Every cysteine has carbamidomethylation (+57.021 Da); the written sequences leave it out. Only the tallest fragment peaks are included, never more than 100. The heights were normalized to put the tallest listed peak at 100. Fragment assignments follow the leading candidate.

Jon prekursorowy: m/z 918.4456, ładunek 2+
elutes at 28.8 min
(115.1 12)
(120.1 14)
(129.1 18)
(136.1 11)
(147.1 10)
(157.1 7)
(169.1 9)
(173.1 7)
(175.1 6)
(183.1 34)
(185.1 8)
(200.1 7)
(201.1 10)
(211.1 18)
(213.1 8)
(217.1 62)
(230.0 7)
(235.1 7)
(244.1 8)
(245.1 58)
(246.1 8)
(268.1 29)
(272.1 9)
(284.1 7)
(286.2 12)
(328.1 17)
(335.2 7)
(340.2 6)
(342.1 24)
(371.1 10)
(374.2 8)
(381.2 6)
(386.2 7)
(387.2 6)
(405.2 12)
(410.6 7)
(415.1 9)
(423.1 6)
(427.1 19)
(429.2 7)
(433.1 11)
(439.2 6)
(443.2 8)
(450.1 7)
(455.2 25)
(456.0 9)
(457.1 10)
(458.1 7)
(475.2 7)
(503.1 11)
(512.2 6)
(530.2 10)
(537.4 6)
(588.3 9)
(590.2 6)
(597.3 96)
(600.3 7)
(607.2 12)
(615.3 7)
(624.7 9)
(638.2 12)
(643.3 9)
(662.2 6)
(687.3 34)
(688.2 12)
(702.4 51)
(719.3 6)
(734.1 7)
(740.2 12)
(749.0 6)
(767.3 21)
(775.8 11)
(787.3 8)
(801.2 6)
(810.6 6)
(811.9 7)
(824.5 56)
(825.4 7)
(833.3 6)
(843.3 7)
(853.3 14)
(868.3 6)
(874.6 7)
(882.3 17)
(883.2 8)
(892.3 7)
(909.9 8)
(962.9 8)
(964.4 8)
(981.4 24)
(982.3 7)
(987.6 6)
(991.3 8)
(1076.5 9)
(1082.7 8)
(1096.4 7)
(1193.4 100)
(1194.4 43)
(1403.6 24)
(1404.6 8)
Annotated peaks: 175.1 [y1 +R] | 374.2 [y3 +AQ] | 475.2 [y4 +T] | 638.2 [y5 +Y] | 767.3 [y6 +E] | 882.3 [y7 +D] | 981.4 [y8 +V] | 1096.4 [y9 +D] | 1193.4 [y10 +P] | 597.3 [y10(2+)] | 1403.6 [y12 +PL] | 702.4 [y12(2+)] | 775.8 [y13(2+) +F] | 824.5 [y14(2+) +P] | 433.1 [b4] | 530.2 [b5 +P] | 643.3 [b6 +L] | 740.2 [b7 +P] | 157.1 [y1-H2O] | 457.1 [y4-H2O] | 964.4 [y8-NH3] | 588.3 [y10-H2O(2+)] | 268.1 [b3-H2O] | 415.1 [b4-H2O] | 512.2 [b5-H2O] | 405.2 [a4] | 615.3 [a6] | 286.2 [b3 or y2-NH3] | 120.1 [immonium F] | 136.1 [immonium Y] | 883.2 [y7 M+1] | 982.3 [y8 M+1] | 1194.4 [y10 M+1] | 1404.6 [y12 M+1]
Candidate: STPFPLPDVDEYTAQR [firm, 99%]
Mods: none
Intensity explained: 48%
Backbone bonds with an ion: 13 of 15
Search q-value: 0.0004
Observed mass: 1834.877 Da
Stretches of unproven order: S1-T2, A14-Q15

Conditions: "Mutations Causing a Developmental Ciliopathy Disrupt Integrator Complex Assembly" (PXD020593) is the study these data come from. The study's record names Drosophila melanogaster and Homo sapiens. Conditions of this sample: strain: S2. Proteolysis: trypsin. Analysis was carried out on Orbitrap Fusion. Expect fragment mass errors of up to 0.5 m/z.